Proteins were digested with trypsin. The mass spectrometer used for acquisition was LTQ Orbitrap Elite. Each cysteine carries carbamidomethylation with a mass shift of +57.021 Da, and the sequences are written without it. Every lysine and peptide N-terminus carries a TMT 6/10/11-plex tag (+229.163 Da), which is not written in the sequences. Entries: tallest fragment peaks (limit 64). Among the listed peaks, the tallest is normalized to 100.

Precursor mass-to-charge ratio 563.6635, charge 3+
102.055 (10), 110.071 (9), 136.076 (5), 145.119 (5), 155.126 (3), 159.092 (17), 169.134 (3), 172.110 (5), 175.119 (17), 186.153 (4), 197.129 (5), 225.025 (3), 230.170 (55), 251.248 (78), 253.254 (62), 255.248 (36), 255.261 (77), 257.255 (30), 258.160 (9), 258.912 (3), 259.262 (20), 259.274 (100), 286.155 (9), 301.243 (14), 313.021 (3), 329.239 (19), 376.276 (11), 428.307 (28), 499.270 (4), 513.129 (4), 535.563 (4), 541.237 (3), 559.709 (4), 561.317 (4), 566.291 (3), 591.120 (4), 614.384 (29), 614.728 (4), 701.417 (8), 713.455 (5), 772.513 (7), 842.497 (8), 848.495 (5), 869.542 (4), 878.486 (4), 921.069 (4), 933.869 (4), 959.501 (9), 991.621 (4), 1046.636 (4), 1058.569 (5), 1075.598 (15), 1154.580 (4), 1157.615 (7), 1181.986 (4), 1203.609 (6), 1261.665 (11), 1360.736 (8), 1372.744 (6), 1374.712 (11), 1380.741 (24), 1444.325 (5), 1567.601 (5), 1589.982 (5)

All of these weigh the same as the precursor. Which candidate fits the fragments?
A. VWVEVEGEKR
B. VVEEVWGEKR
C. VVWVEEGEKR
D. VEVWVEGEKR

C = VVWVEEGEKR.

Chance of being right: 0.99
Annotation: 230.170: whole tag | 614.384: b3 | 428.307: b2 | 329.239: b1 | 175.119: y1 | 159.092: immonium W | 1075.598: y7 | 301.243: a1 | 1261.665: y8 | 102.055: immonium E | 959.501: y6-NH3 | 701.417: y4-NH3 | 1360.736: y9 | 842.497: b5 | 1157.615: b8 | 713.455: b4 | 1058.569: y7-NH3